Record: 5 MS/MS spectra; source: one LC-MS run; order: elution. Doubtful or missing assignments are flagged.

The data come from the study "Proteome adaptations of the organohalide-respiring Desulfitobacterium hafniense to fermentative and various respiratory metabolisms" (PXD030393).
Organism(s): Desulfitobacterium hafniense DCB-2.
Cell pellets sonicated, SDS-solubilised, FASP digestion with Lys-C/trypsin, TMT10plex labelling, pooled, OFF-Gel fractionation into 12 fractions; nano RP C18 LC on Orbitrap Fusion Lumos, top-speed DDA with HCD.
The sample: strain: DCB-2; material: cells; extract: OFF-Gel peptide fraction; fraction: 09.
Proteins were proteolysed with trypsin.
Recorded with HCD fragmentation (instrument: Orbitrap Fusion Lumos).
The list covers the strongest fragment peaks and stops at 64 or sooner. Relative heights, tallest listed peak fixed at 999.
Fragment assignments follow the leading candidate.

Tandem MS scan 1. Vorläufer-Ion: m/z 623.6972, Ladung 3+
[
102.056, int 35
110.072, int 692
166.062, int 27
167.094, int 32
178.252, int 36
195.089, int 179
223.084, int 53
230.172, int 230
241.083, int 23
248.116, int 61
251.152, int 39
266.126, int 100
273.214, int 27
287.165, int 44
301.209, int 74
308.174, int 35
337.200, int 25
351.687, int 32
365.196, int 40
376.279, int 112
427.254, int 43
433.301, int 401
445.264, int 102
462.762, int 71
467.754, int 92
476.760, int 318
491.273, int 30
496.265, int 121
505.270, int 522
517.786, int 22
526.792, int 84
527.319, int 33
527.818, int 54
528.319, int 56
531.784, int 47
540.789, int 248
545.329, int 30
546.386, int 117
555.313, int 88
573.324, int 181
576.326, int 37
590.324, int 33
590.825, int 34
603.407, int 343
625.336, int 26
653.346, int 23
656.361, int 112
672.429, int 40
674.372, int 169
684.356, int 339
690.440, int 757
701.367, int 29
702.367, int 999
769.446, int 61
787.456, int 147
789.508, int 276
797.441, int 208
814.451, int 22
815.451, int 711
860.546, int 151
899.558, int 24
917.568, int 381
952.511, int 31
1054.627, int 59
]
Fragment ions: no assignments
Leading candidate: none found
Precursor neutral mass: 1868.070 Da

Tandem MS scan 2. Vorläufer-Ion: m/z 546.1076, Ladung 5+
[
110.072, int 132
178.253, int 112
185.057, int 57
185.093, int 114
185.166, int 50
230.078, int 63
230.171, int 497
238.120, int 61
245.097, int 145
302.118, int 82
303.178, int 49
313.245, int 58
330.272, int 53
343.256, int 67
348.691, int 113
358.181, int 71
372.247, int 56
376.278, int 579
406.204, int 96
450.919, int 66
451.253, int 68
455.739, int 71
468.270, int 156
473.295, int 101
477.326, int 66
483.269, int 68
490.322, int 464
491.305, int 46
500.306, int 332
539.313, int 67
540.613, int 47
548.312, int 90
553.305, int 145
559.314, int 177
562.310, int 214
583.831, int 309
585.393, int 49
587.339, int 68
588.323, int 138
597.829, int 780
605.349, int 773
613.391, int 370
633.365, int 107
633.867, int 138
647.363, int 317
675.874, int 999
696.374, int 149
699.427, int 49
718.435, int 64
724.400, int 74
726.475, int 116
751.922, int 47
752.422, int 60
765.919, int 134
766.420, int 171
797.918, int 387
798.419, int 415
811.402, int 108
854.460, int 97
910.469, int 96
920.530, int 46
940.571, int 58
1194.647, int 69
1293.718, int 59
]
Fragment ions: y1 +K(tmt) = 376.278 | y2 +N = 490.322 | y3 +N(deam) = 605.349 | y3^2 = 303.178 | y4 +L = 718.435 | y6 +TT = 920.530 | b1 +(tmt)-I = 343.256 | b6^2 = 468.270 | b8^2 +TS = 562.310 | b9 +A = 1194.647 | b9^2 = 597.829 | b10 +V = 1293.718 | b10^2 = 647.363 | b11^2 +G = 675.874 | b11^3 = 450.919 | b12^2 +P = 724.400 | b12^3 = 483.269 | b13^2 +M(ox) = 797.918 | b14^2 +L = 854.460 | y2-NH3 = 473.295 | y3-H2O = 587.339 | y3-NH3 = 588.323 | b8-H2O^2 = 553.305 | int(PS) = 185.093 | int(N(deam)N) = 230.078 | int(PM(ox)) = 245.097 | int(GPM(ox)) = 302.118 | int(PM(ox)L) = 358.181 | imm. H = 110.072 | tag ion = 230.171 | b11^3 isotope = 451.253 | b13^2 isotope = 798.419
Leading candidate: (tmt)-IHRPSDTSAVGPM(ox)LVTTLN(deam)NK(tmt)
Match probability: 0.85
Other possibilities: (tmt)-IHRPSDTSAVGPM(ox)LVTTLNN(deam)K(tmt) (confidence 0.15)
Same sequence; the site is what is uncertain.
Elemental formula: C112[13C]8H202N30[15N]2O37S
Share of listed intensity explained: 68%
Bond coverage: 14 of 20
Organism: Desulfitobacterium hafniense
Precursor neutral mass: 2725.502 Da

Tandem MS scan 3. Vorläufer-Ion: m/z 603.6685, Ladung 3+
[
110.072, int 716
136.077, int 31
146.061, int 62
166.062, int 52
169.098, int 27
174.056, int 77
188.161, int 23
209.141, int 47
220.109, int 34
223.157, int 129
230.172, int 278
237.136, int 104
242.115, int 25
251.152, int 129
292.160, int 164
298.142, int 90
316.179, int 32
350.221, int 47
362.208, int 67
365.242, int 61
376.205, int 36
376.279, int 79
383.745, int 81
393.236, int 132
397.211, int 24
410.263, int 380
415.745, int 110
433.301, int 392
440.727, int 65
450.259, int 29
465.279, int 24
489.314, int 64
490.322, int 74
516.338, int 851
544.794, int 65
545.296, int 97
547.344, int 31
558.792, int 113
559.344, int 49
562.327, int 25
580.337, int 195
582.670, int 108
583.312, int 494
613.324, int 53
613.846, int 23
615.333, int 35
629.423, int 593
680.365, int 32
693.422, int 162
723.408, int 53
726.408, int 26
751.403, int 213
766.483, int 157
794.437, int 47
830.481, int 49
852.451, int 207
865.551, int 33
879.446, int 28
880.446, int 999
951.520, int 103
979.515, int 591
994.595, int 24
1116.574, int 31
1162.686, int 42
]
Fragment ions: y1 +K(tmt) = 376.279 | y2 +G = 433.301 | y3 +M(ox) = 580.337 | y4 +L = 693.422 | y5 +H = 830.481 | y5^2 = 415.745 | y6^2 +V = 465.279 | y9^2 +PAE = 613.846 | b1 +(tmt)-Y = 393.236 | b2 +W(kyn) = 583.312 | b3 +P = 680.365 | b4 +A = 751.403 | b5 +E = 880.446 | b6 +V = 979.515 | b7 +H = 1116.574 | b7^2 = 558.792 | b8^2 +L = 615.333 | y3-CH4SO = 516.338 | y3-H2O = 562.327 | y4-CH4SO = 629.423 | y5-CH4SO = 766.483 | y5-CH4SO^2 = 383.745 | y6-CH4SO = 865.551 | y7-CH4SO = 994.595 | y9-CH4SO = 1162.686 | a1 = 365.242 | a4 = 723.408 | a5 = 852.451 | a6 = 951.520 | int(PA) = 169.098 | int(VH-CO) = 209.141 | int(HL-CO) = 223.157 | int(VH) = 237.136 | int(HL) = 251.152 | int(PAE) = 298.142 | int(VHL) = 350.221 | int(PAEV) = 397.211 | imm. H = 110.072 | imm. Y = 136.077 | tag ion = 230.172
Leading candidate: (tmt)-YW(kyn)PAEVHLM(ox)GK(tmt)
Match probability: 0.90
Other possibilities: -
Elemental formula: C78[13C]8H131N17[15N]2O21S
Share of listed intensity explained: 82%
Bond coverage: 10 of 10
Organism: Desulfitobacterium hafniense
Precursor neutral mass: 1807.984 Da

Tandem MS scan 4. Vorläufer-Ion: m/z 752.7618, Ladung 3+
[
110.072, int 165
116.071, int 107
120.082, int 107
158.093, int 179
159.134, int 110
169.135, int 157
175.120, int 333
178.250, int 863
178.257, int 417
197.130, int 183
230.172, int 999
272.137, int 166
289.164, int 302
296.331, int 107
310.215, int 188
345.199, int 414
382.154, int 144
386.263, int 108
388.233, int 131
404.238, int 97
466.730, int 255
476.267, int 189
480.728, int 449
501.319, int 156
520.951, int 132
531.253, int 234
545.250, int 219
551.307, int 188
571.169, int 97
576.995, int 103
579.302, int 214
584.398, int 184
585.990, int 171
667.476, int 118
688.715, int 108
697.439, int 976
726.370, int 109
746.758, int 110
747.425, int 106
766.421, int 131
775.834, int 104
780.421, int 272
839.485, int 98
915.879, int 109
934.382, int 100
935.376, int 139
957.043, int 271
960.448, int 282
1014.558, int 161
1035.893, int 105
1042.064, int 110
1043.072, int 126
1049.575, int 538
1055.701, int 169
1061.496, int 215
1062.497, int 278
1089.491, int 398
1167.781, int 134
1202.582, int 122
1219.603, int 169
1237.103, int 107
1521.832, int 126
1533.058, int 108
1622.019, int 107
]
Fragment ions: y1 +R = 175.120 | y3 +GG = 289.164 | y4 +V = 388.233 | y5 +I = 501.319 | y7 +PV = 697.439 | y9 +IK(tmt) = 1167.781 | y9^2 = 584.398 | y13^2 = 839.485 | b1 +(tmt)-D = 345.199 | b3 +SF = 579.302 | b4 +F = 726.370 | b6 +N(-nh3)H = 960.448 | b6^2 = 480.728 | b7 +E = 1089.491 | b7^2 = 545.250 | b8 +I = 1202.582 | b9^2 +K(tmt) = 780.421 | y1-NH3 = 158.093 | y3-NH3 = 272.137 | a2 = 404.238 | a3 = 551.307 | a7 = 1061.496 | precursor-H2O^3 = 746.758 | int(PV-CO) = 169.135 | int(PV) = 197.130 | int(PVI) = 310.215 | int(FN(-nh3)H) = 382.154 | int(IK(tmt)PV) = 667.476 | imm. H = 110.072 | imm. F = 120.082 | tag ion = 230.172 | a7 isotope = 1062.497
Leading candidate: (tmt)-DSFFN(-nh3)HEIK(tmt)PVIVGGR
Match probability: 0.75
Other possibilities: -
Precursor neutral mass: 2255.264 Da

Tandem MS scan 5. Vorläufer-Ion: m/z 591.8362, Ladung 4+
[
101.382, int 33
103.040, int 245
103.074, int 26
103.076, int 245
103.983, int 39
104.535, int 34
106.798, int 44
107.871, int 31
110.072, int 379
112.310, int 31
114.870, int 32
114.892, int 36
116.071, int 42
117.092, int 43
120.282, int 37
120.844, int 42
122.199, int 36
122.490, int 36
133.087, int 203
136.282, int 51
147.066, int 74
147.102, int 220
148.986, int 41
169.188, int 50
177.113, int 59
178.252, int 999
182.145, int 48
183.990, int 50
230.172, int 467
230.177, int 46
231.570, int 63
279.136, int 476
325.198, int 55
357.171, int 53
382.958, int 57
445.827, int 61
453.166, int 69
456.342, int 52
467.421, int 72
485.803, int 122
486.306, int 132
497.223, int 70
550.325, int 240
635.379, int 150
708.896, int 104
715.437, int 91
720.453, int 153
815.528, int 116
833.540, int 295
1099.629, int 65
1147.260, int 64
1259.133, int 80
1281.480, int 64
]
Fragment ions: y2 +PY = 279.136 | b2 +(tmt)-II = 456.342 | b4 +YT = 720.453 | b5 +L = 833.540 | b6^2 +H = 485.803 | b7^2 +E = 550.325 | b9^2 +LG = 635.379 | b10^2 +M(ox) = 708.896 | b5-H2O = 815.528 | imm. H = 110.072 | tag ion = 230.172 | b6^2 isotope = 486.306
Leading candidate: (tmt)-IIYTLHELGM(ox)TPNK(tmt)PY
Match probability: 0.98
Other possibilities: -
Elemental formula: C104[13C]8H176N22[15N]2O29S
Share of listed intensity explained: 42%
Bond coverage: 8 of 15
Organism: Desulfitobacterium hafniense
Precursor neutral mass: 2363.316 Da